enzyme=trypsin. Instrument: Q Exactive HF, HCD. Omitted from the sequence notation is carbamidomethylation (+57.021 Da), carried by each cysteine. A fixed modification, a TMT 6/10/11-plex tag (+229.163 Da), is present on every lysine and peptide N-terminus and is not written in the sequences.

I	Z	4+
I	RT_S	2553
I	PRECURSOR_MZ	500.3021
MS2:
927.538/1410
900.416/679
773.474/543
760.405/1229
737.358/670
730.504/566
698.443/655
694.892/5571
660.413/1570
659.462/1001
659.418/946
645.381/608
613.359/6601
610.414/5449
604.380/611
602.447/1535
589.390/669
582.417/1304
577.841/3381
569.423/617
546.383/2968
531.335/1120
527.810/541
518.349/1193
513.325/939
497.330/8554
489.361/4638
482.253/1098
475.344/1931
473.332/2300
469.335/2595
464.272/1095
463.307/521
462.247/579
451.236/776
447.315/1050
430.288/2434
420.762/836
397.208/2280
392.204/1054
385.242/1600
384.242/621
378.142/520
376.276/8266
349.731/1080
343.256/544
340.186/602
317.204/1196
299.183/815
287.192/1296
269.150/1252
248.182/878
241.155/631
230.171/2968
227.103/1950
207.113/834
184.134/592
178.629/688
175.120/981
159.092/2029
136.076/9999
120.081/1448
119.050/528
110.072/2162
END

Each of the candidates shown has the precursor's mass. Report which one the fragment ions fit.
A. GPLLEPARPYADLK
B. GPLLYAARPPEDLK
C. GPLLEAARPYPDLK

Answer: B
Matches among the b and y ions: 8 for A, 12 for B and 8 for C.

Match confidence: firm
Ions assigned:
136.076  imm Y
227.103  int PE
230.171  tag ion
287.192  b1
299.183  int AAR
376.276  y1
384.242  b2
462.247  int YAAR
464.272  y6++
469.335  a3
489.361  y2
497.330  b3
577.841  y8++
582.417  a4
610.414  b4
613.359  y9++
694.892  y10++
773.474  b5
927.538  y6
Likely co-fragmented peptide: SLTNDWEEHLAVK (4+), giving b2 430.288, y2 475.344, b3 531.335, y3 546.383, b4 645.381, y4 659.462, b5 760.405